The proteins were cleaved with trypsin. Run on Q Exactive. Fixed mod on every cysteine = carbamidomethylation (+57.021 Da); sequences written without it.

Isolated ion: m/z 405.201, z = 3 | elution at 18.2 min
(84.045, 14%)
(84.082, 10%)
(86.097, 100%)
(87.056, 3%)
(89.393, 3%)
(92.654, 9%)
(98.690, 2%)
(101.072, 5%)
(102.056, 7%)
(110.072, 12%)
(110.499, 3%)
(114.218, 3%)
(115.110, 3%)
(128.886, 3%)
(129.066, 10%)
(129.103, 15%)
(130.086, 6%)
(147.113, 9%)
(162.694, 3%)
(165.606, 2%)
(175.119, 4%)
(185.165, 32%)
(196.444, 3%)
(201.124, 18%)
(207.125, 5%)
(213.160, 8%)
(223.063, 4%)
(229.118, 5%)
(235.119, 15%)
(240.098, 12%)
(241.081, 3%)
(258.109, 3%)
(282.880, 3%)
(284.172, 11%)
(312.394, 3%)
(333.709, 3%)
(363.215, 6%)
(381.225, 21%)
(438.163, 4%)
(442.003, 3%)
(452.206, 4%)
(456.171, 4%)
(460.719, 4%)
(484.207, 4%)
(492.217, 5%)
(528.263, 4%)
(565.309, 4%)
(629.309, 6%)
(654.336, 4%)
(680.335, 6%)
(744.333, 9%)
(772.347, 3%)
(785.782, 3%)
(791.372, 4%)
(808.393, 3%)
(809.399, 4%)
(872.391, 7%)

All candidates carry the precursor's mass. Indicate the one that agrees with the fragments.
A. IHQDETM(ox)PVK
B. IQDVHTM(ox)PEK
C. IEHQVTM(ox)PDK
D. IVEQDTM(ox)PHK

Choose D, IVEQDTM(ox)PHK. b and y ions matched to peaks: 1 for A, 1 for B, 1 for C and 8 for D.

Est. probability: 0.99
Fragment annotation: imm. L/I = 86.097; a2 = 185.165; y3 = 381.225; internal VE-CO = 201.124; y1-H2O = 129.103; internal PH = 235.119; imm. E-H2O = 84.045; imm. H = 110.072; internal EQ-H2O = 240.098; y2 = 284.172; imm. K-NH3 = 84.082; y1 = 147.113; y6 = 744.333; b2 = 213.160; imm. E = 102.056; y7 = 872.391; y1-NH3 = 130.086; y3-H2O = 363.215; y5 = 629.309; y6-CH4SO = 680.335; internal PH-CO = 207.125; imm. Q = 101.072; internal VE = 229.118; y8-H2O(2+) = 492.217; y5-CH4SO = 565.309; y4 = 528.263; y7-CH4SO = 808.393; internal EQ = 258.109